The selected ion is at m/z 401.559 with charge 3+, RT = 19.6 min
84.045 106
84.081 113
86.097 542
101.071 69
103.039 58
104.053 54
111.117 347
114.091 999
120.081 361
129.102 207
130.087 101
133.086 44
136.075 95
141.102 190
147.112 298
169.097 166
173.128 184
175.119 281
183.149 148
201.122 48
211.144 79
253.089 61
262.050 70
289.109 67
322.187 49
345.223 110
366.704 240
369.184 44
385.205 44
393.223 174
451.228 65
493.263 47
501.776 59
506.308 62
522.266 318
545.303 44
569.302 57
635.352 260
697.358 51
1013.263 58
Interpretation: TVRPDQLAFR, probability 0.99
Chemical formula: C53H87N17O15
Calculated mass: 1201.6568 Da
Taxon: Caulobacter vibrioides
Assignments:
84.045 106 immonium Q-17
84.081 113 n/a
86.097 542 immonium L/I
101.071 69 immonium Q
103.039 58 n/a
104.053 54 n/a
111.117 347 n/a
114.091 999 n/a
120.081 361 immonium F
129.102 207 n/a
130.087 101 n/a
133.086 44 n/a
136.075 95 n/a
141.102 190 n/a
147.112 298 n/a
169.097 166 n/a
173.128 184 a_2
175.119 281 y_1
183.149 148 n/a
201.122 48 b_2
211.144 79 n/a
253.089 61 n/a
262.050 70 n/a
289.109 67 n/a
322.187 49 y_2
345.223 110 n/a
366.704 240 n/a
369.184 44 internal RPD
385.205 44 n/a
393.223 174 y_3
451.228 65 n/a
493.263 47 y_8-17^2+
501.776 59 y_8^2+
506.308 62 y_4
522.266 318 n/a
545.303 44 n/a
569.302 57 b_5
635.352 260 n/a
697.358 51 b_6
1013.263 58 n/a

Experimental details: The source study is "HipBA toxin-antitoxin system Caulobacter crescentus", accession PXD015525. Origin (species): Caulobacter vibrioides NA1000. Cells lysed by pressure disruption, TCA/acetone protein precipitation, Lys-C/trypsin digestion, SCX fractionation, Fe-IMAC phosphopeptide enrichment; nano-LC C18 reversed phase, Q Exactive data-dependent MS/MS, positive mode. The sample: strain: NA1000; material: cells; genotype: wild type; time: exponential phase; medium: PYE; extract: SCX fraction, IMAC phosphopeptide enrichment. The proteins had been digested by trypsin. The instrument was Q Exactive, and the fragmentation method was HCD.